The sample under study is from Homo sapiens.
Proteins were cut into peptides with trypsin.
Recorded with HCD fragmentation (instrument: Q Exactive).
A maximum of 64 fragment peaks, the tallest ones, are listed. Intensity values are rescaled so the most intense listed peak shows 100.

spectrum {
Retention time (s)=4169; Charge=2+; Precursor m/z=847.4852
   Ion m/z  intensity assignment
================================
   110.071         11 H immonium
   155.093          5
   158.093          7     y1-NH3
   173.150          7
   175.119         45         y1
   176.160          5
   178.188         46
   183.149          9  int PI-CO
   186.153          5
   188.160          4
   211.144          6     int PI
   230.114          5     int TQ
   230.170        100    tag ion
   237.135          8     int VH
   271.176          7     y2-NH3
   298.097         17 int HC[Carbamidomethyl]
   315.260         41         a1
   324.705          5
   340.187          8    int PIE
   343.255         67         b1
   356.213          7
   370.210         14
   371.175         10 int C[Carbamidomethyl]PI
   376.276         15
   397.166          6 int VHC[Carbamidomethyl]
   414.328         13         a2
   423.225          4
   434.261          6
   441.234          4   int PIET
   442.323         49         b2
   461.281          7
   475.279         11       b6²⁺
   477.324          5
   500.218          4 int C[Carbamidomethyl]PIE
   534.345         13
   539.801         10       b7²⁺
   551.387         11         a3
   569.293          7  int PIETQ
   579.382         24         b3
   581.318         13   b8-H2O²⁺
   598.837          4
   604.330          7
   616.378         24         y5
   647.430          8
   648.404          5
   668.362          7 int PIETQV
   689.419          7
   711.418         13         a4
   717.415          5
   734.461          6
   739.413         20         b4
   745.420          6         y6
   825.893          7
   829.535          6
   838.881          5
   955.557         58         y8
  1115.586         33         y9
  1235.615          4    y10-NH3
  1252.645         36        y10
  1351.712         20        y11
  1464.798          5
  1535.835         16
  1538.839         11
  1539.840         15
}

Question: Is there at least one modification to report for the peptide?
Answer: Yes, it bears a TMT 6/10/11-plex tag on the N-terminus and carbamidomethylation on C4.

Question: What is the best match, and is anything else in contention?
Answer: [TMT6plex]-LVHC[Carbamidomethyl]PIETQVLR [secure, 99%]

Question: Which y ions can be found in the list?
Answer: y1, y5, y6, y8, y9, y10 and y11.

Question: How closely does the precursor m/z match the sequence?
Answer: We calculate m/z 847.4847, so the error is +0.6 ppm.